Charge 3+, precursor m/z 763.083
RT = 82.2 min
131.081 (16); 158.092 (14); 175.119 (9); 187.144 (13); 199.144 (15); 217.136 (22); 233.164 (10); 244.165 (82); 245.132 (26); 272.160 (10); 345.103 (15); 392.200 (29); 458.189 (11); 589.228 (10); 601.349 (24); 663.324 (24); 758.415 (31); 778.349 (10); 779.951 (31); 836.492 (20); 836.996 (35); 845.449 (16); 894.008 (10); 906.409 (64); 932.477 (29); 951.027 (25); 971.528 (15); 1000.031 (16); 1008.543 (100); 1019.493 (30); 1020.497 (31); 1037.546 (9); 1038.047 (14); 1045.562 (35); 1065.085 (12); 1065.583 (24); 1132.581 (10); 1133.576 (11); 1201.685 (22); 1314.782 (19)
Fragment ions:
a1	131.081
y1-NH3	158.092
y1	175.119
internal IM-CO	217.136
a2	244.165
internal IM	245.132
b2	272.160
internal DND	345.103
internal LDND	458.189
y11++	601.349
y14++	779.951
y15++	836.492
y15++ 13C	836.996
y16++	894.008
y17++	951.027
y18-NH3++	1000.031
y18++	1008.543
y19++	1065.085
y19++ 13C	1065.583
y11	1201.685
y12	1314.782
Best match: [+57.0215]-TLDNDIMLIKLSSP[+15.9949]VTLNAR
Estimated confidence: tentative, 40%
Other possibilities: none found
Observed mass: 2286.227 Da

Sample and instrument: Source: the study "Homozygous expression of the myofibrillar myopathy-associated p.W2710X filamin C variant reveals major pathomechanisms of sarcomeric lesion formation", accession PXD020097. Organism: Mus musculus. Conditions of this sample: material: soleus muscle fiber sarcoplasm, laser-microdissected; extract: tryptic digest. Proteins were proteolysed with trypsin. The experiment used Q Exactive as its mass spectrometer.